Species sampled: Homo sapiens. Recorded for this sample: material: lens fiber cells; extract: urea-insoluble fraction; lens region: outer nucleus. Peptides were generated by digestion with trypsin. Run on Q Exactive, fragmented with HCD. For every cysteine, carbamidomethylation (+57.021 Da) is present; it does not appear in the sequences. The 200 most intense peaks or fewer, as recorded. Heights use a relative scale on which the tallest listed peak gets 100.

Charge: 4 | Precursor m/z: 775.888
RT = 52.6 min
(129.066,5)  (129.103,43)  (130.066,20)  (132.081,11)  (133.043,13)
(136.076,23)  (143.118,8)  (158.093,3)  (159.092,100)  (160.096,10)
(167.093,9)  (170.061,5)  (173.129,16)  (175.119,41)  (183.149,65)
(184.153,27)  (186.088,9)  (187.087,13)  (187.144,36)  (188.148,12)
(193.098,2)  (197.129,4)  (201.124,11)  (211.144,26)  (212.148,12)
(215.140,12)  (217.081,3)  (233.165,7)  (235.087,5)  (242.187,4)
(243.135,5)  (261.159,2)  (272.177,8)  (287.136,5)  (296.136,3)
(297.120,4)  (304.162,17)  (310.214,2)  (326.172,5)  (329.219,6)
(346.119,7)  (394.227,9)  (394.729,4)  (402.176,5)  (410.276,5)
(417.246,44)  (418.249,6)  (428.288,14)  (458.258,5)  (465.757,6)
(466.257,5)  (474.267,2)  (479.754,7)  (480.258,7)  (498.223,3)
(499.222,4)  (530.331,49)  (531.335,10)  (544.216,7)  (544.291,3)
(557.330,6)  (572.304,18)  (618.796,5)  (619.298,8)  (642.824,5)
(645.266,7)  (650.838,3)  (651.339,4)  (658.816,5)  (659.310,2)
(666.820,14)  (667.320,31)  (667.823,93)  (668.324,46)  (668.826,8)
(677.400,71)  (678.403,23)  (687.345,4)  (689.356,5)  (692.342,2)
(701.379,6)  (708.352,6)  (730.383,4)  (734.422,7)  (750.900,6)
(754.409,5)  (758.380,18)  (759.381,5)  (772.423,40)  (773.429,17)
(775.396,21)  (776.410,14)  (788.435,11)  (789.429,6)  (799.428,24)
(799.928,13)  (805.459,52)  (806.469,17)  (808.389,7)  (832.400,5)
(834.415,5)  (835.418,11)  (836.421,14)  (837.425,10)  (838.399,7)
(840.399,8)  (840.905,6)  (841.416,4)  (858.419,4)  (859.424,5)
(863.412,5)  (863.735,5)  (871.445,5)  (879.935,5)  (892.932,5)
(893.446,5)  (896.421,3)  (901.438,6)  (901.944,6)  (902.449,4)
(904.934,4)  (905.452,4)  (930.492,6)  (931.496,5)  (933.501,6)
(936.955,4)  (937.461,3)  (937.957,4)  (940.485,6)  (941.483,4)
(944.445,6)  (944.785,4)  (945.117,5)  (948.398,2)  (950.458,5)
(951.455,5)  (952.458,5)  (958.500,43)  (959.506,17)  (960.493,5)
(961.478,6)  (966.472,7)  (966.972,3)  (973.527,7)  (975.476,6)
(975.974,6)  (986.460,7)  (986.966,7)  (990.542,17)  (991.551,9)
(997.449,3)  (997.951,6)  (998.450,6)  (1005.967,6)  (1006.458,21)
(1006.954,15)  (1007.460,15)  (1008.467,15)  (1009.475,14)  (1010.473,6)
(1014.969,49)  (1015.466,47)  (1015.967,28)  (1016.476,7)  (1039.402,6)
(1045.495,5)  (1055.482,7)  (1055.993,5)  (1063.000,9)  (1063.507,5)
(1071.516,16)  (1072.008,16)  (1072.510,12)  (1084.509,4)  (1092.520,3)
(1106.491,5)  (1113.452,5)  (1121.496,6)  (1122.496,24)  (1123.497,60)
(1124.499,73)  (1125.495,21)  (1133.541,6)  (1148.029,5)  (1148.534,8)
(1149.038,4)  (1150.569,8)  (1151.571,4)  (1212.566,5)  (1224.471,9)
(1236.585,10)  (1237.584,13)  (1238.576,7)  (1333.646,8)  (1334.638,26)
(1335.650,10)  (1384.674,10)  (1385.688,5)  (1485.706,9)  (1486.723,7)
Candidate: no confident match
Precursor neutral mass: 3099.523 Da